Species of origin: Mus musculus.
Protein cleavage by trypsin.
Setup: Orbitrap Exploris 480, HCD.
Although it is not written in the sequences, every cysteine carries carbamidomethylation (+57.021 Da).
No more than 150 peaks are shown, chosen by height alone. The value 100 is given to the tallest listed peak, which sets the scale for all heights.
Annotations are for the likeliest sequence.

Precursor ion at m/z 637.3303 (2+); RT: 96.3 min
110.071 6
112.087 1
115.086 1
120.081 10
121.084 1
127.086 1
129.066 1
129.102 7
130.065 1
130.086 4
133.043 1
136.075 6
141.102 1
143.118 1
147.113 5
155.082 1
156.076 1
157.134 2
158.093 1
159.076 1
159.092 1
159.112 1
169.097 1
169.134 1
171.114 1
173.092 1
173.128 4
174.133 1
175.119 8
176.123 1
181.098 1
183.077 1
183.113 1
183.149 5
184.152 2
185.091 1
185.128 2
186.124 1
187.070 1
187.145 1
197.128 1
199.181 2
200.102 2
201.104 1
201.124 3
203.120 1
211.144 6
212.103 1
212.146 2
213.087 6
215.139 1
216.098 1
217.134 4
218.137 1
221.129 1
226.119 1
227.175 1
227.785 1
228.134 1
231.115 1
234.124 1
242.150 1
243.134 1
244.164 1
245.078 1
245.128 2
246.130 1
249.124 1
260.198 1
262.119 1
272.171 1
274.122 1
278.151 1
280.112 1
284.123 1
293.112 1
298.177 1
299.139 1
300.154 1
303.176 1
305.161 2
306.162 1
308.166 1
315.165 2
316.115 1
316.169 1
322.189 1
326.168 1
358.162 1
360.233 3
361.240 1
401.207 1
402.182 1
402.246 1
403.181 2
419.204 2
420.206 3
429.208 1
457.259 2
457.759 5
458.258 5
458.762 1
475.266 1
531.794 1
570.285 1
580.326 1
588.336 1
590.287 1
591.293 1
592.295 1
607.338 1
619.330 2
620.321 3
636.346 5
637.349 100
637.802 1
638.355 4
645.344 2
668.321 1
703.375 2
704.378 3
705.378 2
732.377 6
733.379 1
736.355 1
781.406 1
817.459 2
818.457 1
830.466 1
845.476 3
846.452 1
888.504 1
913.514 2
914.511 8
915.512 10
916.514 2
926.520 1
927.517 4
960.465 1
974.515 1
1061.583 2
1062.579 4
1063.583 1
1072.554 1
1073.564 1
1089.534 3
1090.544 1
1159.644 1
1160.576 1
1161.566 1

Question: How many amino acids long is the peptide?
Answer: It contains 11 residues.

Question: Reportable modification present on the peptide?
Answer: Modifications to report: none.

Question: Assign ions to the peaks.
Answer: 175.119 -> y1 +R, 303.176 -> y2 +Q, 402.246 -> y3 +V, 588.336 -> y4 +W, 645.344 -> y5 +G, 732.377 -> y6 +S, 845.476 -> y7 +L, 974.515 -> y8 +E, 1089.534 -> y9 +D, 1160.576 -> y10 +A, 185.128 -> b2 +LA, 300.154 -> b3 +D, 158.093 -> y1-NH3, 668.321 -> b7-H2O, 157.134 -> a2, 112.087 -> immonium R-NH3, 159.092 -> immonium W, 176.123 -> y1 isotope, 733.379 -> y6 isotope, 1090.544 -> y9 isotope

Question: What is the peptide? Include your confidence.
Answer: LADELSGWVQR (confidence 0.99)

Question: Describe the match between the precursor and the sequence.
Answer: We calculate m/z 637.3304, so the error is -0.2 ppm.

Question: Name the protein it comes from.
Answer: Cyclic AMP-dependent transcription factor ATF-6 beta (Atf6b, O35451), residues 509 to 519.

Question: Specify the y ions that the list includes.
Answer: y1, y2, y3, y4, y5, y6, y7, y8, y9 and y10.